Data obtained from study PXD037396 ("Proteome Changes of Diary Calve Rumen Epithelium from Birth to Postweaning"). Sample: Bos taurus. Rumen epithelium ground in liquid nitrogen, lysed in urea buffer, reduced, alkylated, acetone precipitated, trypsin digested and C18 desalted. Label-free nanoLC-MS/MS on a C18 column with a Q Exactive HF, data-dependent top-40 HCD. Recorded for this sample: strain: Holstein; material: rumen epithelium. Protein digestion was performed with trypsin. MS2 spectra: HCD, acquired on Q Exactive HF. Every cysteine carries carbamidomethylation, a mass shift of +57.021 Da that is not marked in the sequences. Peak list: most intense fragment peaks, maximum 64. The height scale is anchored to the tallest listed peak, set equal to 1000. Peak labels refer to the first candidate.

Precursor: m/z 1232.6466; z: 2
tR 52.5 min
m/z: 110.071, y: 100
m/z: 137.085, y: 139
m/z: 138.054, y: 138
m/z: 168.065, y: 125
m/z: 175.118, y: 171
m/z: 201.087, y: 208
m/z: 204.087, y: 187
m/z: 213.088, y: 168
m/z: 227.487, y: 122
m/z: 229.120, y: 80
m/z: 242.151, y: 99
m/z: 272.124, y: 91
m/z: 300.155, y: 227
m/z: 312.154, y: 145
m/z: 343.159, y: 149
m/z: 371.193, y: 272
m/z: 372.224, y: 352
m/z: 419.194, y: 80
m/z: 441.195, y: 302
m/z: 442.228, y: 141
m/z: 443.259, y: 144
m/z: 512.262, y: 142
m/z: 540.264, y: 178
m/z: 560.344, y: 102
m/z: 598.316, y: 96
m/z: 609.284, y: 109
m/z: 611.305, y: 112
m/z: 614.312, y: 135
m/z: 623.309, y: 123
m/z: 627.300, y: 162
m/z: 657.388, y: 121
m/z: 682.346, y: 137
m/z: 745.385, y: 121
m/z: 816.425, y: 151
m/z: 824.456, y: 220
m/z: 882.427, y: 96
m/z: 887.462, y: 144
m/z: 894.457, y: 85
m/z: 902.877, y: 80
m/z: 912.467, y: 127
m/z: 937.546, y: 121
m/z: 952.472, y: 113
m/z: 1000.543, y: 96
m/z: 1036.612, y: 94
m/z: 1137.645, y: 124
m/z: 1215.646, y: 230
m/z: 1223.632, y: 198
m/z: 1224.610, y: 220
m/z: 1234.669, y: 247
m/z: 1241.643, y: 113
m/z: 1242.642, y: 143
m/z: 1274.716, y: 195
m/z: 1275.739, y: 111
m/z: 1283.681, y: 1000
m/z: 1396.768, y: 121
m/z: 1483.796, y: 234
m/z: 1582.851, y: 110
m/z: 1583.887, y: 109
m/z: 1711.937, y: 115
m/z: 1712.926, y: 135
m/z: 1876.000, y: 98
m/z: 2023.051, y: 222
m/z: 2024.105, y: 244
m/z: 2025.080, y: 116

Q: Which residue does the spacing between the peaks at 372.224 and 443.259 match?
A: Observed difference: 71.035. Matching residue: alanine (A). Residue mass: 71.037.

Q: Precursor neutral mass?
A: With 1.00728 as the proton mass, (m/z − 1.00728) × 2 = 2463.279 Da.

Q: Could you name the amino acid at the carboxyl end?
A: It is lysine (K).

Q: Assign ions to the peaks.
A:
372.224: y_4+
443.259: y_5+
657.388: y_7+
1000.543: y_10+
1283.681: y_13+
1396.768: y_14+
1483.796: y_15+
1582.851: y_16+
1711.937: y_17+
2023.051: y_20+
201.087: b_2+
300.155: b_3+
371.193: b_4+
442.228: b_5+
882.427: b_9+
1223.632: precursor-H2O++
242.151: internal VAA
312.154: internal PDV
441.195: internal PDVE
540.264: internal PDVEV
627.300: internal PDVEVS
1712.926: y_17+ iso1

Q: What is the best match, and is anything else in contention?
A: AEVAAPDVEVSLPSVEVDTLAPGAK
Match probability: 0.99
Next best: none in contention

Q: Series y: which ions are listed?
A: y4, y5, y7, y10, y13, y14, y15, y16, y17 and y20.

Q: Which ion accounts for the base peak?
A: At m/z 1283.681 the ion is y_13+, which denotes the last 13 residues (PSVEVDTLAPGAK), charge 1+.